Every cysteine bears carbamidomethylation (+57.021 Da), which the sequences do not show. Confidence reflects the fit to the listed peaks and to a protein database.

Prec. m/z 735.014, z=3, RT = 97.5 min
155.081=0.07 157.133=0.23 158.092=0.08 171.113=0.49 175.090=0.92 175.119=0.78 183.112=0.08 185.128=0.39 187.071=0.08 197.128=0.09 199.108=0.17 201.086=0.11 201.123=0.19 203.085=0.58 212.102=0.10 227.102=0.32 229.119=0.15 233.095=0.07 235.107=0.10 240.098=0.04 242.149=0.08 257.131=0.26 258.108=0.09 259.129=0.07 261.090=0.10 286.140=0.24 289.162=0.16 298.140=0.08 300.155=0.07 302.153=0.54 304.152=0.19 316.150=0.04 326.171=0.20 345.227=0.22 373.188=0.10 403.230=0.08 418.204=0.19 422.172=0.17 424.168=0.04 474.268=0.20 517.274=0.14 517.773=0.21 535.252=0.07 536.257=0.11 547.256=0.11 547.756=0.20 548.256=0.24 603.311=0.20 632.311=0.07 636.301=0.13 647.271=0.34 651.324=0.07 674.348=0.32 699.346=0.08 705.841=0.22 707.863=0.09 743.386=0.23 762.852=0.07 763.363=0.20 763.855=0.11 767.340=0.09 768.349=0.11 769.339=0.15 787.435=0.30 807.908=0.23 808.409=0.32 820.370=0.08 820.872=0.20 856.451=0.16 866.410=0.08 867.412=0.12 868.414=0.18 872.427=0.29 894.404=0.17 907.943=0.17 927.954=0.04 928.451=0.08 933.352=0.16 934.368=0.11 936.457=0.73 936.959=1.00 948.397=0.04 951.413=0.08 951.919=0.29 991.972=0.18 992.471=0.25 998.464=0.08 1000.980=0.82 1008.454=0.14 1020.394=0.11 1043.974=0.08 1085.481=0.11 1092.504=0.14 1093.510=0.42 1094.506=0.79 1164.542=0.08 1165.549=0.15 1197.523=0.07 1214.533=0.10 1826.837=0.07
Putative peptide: AMEGAEEALRENDLAEAIDR
Confidence in the match: 0.99
Modified residues: none
Formula: C89H147N27O36S
Matched intensity: 41%
Taxon: Ruegeria pomeroyi
Observed mass: 2202.020 Da
Fragment matches: {"158.092": "y1-NH3", "175.090": "a2", "175.119": "y1", "203.085": "b2", "240.098": "internal EGA-H2O", "258.108": "internal EGA", "300.155": "internal DLA", "403.230": "y3", "474.268": "y4", "603.311": "y5", "651.324": "y11²⁺", "674.348": "y6", "699.346": "y12-NH3²⁺", "707.863": "y12²⁺", "743.386": "y13²⁺", "787.435": "y7", "807.908": "y14²⁺", "808.409": "y14²⁺ 13C", "872.427": "y15²⁺", "907.943": "y16²⁺", "927.954": "y17-NH3²⁺", "928.451": "y17-NH3²⁺ 13C", "936.457": "y17²⁺", "936.959": "y17²⁺ 13C", "991.972": "y18-H2O²⁺", "992.471": "y18-NH3²⁺", "1000.980": "y18²⁺"}

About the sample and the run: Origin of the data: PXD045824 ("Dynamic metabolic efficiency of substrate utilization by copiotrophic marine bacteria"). The study covers Alteromonas macleodii and Ruegeria pomeroyi DSS-3. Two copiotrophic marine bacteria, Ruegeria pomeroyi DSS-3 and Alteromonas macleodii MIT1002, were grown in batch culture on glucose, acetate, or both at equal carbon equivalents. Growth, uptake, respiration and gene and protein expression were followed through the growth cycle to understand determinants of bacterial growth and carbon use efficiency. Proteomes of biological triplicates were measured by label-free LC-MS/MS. The sample: strain: DSS-3; material: cells; medium: acetate. The protease here was trypsin. Instrument used: Orbitrap Fusion.